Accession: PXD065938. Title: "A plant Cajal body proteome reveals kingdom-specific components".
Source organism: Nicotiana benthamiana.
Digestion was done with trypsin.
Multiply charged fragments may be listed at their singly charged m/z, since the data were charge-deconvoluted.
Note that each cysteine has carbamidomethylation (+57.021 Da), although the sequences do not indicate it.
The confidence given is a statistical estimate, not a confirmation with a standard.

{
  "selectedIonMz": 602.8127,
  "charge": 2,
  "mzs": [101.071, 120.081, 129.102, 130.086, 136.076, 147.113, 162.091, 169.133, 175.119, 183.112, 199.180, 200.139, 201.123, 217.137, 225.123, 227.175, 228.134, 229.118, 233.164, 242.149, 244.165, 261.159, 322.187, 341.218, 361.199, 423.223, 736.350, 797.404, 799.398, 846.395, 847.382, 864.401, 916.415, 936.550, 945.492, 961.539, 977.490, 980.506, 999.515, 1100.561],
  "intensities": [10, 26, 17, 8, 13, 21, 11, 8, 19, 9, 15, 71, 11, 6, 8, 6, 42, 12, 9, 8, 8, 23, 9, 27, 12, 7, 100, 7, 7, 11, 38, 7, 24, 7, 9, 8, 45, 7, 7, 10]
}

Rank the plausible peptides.
NLLQPSEFEK
Certainty: 99%

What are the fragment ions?
101.071 [Imm-Q], 120.081 [Imm-F], 129.102 [y1-H2O], 130.086 [y1-NH3], 147.113 [y1], 199.180 [int LL-CO], 200.139 [a2], 227.175 [int LL], 228.134 [b2], 242.149 [int LQ], 341.218 [b3], 423.223 [y3], 736.350 [y6], 846.395 [y7-H2O], 847.382 [y7-NH3], 864.401 [y7], 977.490 [y8]